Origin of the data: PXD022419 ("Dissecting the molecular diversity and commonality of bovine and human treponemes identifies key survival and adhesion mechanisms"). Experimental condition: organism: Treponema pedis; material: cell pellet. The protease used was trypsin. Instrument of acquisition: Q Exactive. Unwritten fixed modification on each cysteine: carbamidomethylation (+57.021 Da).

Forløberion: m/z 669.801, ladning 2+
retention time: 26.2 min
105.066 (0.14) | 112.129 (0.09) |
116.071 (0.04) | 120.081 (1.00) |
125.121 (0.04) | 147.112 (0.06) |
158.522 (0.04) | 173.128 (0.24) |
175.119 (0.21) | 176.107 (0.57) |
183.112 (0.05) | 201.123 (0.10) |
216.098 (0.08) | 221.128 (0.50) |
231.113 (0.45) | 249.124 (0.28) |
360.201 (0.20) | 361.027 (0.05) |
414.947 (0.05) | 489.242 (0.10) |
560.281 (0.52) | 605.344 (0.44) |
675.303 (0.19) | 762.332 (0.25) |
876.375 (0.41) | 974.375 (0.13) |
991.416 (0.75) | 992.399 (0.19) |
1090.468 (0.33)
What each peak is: 120.081 imm(F); 173.128 internal TV-CO; 175.119 y1; 183.112 internal TV-H2O; 201.123 internal TV; 221.128 a2; 231.113 b2-H2O; 249.124 b2; 360.201 y3; 489.242 y4; 560.281 y5; 675.303 y6; 762.332 y7; 876.375 y8; 974.375 y9-NH3; 991.416 y9; 1090.468 y10
Best candidate: FTVDNSDAEANR
Confidence: 0.99
Other candidates: none
Molecular formula: C54H83N17O23; Calculated mass: 1337.5848 Da; Matched intensity: 76%; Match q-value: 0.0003; Protein: Transglutaminase-like domain-containing protein (TPE_1438, S5ZZX4); Location: 206-217; Order not fixed by the main ion series: F1-T2, A10-N11